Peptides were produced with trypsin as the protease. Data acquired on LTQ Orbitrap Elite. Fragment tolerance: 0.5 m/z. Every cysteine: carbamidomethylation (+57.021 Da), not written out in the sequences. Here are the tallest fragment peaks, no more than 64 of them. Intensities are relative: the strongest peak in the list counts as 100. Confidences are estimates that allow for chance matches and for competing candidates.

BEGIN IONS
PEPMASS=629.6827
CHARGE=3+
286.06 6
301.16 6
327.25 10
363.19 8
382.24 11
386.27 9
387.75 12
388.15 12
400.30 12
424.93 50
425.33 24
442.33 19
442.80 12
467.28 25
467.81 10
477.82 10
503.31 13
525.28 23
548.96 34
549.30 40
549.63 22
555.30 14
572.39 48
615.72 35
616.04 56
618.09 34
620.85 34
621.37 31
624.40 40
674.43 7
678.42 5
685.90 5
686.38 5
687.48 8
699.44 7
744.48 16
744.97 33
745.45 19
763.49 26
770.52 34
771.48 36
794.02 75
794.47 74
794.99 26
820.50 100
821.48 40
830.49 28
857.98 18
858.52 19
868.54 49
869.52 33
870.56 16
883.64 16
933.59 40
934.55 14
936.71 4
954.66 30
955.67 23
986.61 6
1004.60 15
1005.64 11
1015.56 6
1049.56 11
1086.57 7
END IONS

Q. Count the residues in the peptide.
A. The peptide has 19 residues.

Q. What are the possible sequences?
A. ATKVDALAIAIGTSHGAYK [0.99]

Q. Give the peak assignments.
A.
mz,ion
301.16,b3+
363.19,y3-H2O+
382.24,y7++ or b4-H2O+
400.30,b4+
442.33,b9++
467.28,y9++
477.82,b10++
572.39,y17+++
699.44,b7+
744.48,y15++
745.45,y7-H2O+ or b16-NH3++
763.49,y7+
770.52,b8+
794.02,y16++
820.50,y8+
821.48,y8+ isotope
857.98,y17++
883.64,b9+
933.59,y9+
934.55,y9+ isotope
936.71,b10-H2O+
954.66,b10+
955.67,b10+ isotope
986.61,y10-H2O+
1004.60,y10+
1005.64,y10+ isotope

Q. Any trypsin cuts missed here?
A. Cleavage was missed after K3, for a total of 1.

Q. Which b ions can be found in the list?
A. b3, b4, b7, b8, b9 and b10.

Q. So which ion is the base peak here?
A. m/z 820.50 represents y8+, namely the last 8 residues (GTSHGAYK), charge 1+.